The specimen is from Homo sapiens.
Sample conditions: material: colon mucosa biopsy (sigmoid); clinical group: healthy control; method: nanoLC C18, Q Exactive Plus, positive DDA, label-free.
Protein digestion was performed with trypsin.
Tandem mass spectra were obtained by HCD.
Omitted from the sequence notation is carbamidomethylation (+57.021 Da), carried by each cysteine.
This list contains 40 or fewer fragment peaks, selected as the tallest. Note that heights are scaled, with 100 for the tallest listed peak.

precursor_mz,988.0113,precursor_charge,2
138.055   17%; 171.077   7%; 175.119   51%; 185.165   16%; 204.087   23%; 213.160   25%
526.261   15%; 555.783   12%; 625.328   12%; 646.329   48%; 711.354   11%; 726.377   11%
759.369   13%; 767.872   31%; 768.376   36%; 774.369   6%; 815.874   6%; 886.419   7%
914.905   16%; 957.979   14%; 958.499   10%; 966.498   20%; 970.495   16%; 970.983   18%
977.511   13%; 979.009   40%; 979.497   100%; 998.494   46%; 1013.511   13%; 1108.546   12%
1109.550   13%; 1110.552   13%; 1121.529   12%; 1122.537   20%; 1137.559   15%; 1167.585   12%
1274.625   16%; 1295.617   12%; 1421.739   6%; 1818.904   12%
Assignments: 175.119 y1+ +R | 526.261 y4+ +SYT | 625.328 y5+ +V | 726.377 y6+ +T | 998.494 y9+ +GSQ | 646.329 y11++ +HR | 767.872 y13++ +NE | 213.160 b2+ +VL | 977.511 b8+ | 1137.559 y10-NH3+ | 1274.625 y11-NH3+ | 759.369 y13-NH3++ | 185.165 a2+ | 979.009 parent-H2O++ | 979.497 parent-NH3++ | 768.376 y13++ M+1
First choice: VLVENEHRGSQTVSYTR - high
Molecular formula: C83H135N27O29
Calculated mass: 1973.9919 Da
Precursor mass error: +8.2 ppm
Cleavages seen: 8 of 16
Protein's organism: Homo sapiens